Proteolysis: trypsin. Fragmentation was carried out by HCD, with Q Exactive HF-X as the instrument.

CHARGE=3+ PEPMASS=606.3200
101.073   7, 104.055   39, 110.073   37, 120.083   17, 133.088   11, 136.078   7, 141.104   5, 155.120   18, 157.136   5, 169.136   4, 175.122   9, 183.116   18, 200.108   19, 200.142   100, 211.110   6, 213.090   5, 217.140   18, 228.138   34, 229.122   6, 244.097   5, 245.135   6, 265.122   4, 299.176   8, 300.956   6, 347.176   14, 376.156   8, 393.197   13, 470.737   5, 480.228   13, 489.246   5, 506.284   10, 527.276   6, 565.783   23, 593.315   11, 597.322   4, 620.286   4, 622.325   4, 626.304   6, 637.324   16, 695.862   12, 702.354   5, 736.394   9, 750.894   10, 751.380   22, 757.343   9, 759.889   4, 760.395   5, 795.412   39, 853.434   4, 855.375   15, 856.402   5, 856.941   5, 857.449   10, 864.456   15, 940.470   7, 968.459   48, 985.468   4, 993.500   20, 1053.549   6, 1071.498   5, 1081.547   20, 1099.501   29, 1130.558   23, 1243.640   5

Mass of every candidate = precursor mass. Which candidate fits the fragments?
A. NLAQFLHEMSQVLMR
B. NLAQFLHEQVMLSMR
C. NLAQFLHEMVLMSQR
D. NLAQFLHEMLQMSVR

Answer: B
Looking at matched b and y ions, we get 12 for A, 17 for B, 12 for C and 12 for D.

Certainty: confident, 99%
Fragment annotation: 175.122 -> y1; 393.197 -> y3; 506.284 -> y4; 637.324 -> y5; 736.394 -> y6; 864.456 -> y7; 993.500 -> y8; 1130.558 -> y9; 565.783 -> y9++; 1243.640 -> y10; 622.325 -> y10++; 695.862 -> y11++; 759.889 -> y12++; 795.412 -> y13++; 228.138 -> b2; 299.176 -> b3; 1081.547 -> b9; 245.135 -> y4-NH3++; 750.894 -> y12-H2O++; 751.380 -> y12-NH3++; 211.110 -> b2-NH3; 200.142 -> a2; 347.176 -> int(AQF); 101.073 -> imm Q; 104.055 -> imm M; 110.073 -> imm H; 120.083 -> imm F; 760.395 -> y12++ isotope